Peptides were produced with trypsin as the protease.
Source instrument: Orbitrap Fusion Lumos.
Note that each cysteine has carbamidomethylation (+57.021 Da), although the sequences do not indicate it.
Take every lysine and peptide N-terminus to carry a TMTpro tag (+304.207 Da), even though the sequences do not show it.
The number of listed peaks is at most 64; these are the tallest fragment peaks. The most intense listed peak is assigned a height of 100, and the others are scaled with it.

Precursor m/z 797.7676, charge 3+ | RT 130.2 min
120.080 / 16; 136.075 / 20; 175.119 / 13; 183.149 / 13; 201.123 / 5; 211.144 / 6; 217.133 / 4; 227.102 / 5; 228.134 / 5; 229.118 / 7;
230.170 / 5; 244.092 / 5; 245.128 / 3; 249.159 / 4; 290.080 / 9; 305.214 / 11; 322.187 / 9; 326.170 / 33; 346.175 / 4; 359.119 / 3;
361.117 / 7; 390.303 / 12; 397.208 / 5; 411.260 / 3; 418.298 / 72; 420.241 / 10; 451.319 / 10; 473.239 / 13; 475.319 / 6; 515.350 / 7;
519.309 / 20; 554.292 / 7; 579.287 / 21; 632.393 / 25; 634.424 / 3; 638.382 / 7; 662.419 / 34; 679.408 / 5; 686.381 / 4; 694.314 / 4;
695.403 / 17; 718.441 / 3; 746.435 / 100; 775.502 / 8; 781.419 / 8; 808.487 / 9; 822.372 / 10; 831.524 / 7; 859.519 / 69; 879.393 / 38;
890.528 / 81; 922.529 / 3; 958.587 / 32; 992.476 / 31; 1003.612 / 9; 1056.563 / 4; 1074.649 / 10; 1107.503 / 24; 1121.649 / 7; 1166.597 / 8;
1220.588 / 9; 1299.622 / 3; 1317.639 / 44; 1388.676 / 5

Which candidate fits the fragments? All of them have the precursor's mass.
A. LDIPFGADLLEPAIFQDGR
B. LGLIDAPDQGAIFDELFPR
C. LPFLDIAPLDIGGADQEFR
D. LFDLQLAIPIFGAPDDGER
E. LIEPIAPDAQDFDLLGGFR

C; LPFLDIAPLDIGGADQEFR. Match counts for b and y ions: 3 for A, 4 for B, 18 for C, 2 for D and 3 for E.

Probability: 0.99
Peak annotations: {"imm F": 120.08, "y1": 175.12, "internal-PL-CO": 183.15, "internal-LD-CO": 201.12, "internal-PL": 211.14, "internal-PF-CO": 217.13, "internal-IGG": 228.13, "internal-LD": 229.12, "internal-DQ": 244.09, "internal-PF": 245.13, "intact tag": 305.21, "y2": 322.19, "internal-PLD": 326.17, "a1": 390.30, "internal-DIAP": 397.21, "b1": 418.30, "internal-PFLD": 473.24, "b2": 515.35, "y4": 579.29, "a3": 634.42, "b3": 662.42, "y5": 694.31, "b4": 775.50, "y7": 822.37, "y8": 879.39, "b5": 890.53, "y9": 992.48, "b6": 1003.61, "b7": 1074.65, "y10": 1107.50, "y11": 1220.59, "y12-H2O": 1299.62, "y12": 1317.64, "y13": 1388.68}